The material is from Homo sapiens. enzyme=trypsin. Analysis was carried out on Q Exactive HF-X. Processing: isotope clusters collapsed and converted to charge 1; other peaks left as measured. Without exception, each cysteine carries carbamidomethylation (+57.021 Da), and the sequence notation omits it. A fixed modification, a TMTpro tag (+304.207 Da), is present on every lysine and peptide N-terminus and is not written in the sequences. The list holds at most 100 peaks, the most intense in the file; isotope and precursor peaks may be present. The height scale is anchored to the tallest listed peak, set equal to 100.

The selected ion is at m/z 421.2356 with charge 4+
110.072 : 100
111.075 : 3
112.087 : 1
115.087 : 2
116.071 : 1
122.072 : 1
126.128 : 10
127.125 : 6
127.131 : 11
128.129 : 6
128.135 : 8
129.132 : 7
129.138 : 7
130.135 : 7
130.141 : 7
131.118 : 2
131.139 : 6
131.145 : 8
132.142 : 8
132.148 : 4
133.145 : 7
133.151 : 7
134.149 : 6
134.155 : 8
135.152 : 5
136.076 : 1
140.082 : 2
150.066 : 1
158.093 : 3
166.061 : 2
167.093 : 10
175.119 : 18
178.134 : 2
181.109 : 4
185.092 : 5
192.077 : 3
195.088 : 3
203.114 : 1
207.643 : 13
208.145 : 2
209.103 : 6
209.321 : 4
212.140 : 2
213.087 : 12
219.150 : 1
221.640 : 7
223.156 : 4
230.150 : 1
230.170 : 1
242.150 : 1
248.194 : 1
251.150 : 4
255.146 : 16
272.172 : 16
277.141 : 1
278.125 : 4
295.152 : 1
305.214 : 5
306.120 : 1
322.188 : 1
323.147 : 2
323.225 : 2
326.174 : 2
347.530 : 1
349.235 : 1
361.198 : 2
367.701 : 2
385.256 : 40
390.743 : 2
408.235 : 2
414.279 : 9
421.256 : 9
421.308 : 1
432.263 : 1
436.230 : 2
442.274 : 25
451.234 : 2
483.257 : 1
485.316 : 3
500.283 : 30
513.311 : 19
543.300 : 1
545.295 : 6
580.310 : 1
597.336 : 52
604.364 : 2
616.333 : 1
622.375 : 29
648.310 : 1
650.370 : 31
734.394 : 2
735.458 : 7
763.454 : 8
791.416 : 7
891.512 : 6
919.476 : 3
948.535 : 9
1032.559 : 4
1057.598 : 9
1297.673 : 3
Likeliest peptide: HAHLQGHPDLPR
Conf.: confident
Modifications: only the fixed ones
Precursor error: -0.0 ppm
Protein: Alpha-sarcoglycan (SGCA, Q16586)
Location: 63-74
Organism: Homo sapiens
Precursor neutral mass: 1680.913 Da
Residues the ladder does not order: none
Fragment matches: 175.119: y1 | 272.172: y2 | 385.256: y3 | 500.283: y4 | 597.336: y5 | 734.394: y6 | 367.701: y6^2 | 791.416: y7 | 919.476: y8 | 1032.559: y9 | 442.274: b1 | 221.640: b1^2 | 513.311: b2 | 650.370: b3 | 763.454: b4 | 891.512: b5 | 948.535: b6 | 543.300: b7^2 | 1297.673: b9 | 158.093: y1-NH3 | 255.146: y2-NH3 | 483.257: y4-NH3 | 580.310: y5-NH3 | 451.234: y8-H2O^2 | 414.279: a1 | 485.316: a2 | 622.375: a3 | 735.458: a4 | 167.093: int(GH-CO) | 181.109: int(AH-CO) | 185.092: int(PD-CO) | 195.088: int(GH) | 209.103: int(AH) | 213.087: int(PD) | 223.156: int(HL-CO) | 242.150: int(LQ) | 251.150: int(HL) | 322.188: int(AHL) | 323.147: int(QGH) | 326.174: int(PDL) | 436.230: int(HLQG) | 110.072: immonium H | 112.087: immonium R-NH3 | 305.214: cleaved tag | 126.128: tag reporter | 127.125: tag reporter | 127.131: tag reporter | 128.129: tag reporter | 128.135: tag reporter | 129.132: tag reporter | 129.138: tag reporter | 130.135: tag reporter | 130.141: tag reporter | 131.139: tag reporter | 131.145: tag reporter | 132.142: tag reporter | 132.148: tag reporter | 133.145: tag reporter | 133.151: tag reporter | 134.149: tag reporter | 134.155: tag reporter | 135.152: tag reporter | 111.075: immonium H 13C